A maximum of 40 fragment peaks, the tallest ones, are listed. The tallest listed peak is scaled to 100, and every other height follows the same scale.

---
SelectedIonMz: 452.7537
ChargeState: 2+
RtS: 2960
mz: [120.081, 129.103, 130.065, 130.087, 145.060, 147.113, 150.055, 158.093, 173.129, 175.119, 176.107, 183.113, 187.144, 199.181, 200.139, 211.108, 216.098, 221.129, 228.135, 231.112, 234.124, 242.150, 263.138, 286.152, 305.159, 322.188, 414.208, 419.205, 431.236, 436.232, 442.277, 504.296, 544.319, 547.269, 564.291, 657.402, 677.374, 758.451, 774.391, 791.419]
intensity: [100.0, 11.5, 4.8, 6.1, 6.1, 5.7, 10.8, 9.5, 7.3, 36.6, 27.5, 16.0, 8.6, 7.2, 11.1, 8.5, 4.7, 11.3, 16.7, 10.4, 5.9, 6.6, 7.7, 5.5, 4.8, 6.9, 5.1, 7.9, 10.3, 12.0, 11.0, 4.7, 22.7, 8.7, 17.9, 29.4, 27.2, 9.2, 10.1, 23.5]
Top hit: INLQNFR
Certainty: 99%
Also possible: none found
Formula: C40H65N13O11; Monoisotopic mass: 903.4926 Da; Error: +0.2 ppm; Bond coverage: 6 of 6; Organism: Proteus mirabilis; Observed mass: 903.493 Da
Labelled peaks:
175.119 y1 +R
322.188 y2 +F
436.232 y3 +N
564.291 y4 +Q
677.374 y5 +L
791.419 y6 +N
228.135 b2 +IN
158.093 y1-NH3
305.159 y2-NH3
419.205 y3-NH3
547.269 y4-NH3
774.391 y6-NH3
211.108 b2-NH3
200.139 a2
242.150 internal LQ
120.081 imm(F)

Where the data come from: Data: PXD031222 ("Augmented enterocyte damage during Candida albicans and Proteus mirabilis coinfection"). Species listed for the study: Candida albicans and Proteus mirabilis HI4320. The digestion used trypsin. The spectra were recorded on Q Exactive HF.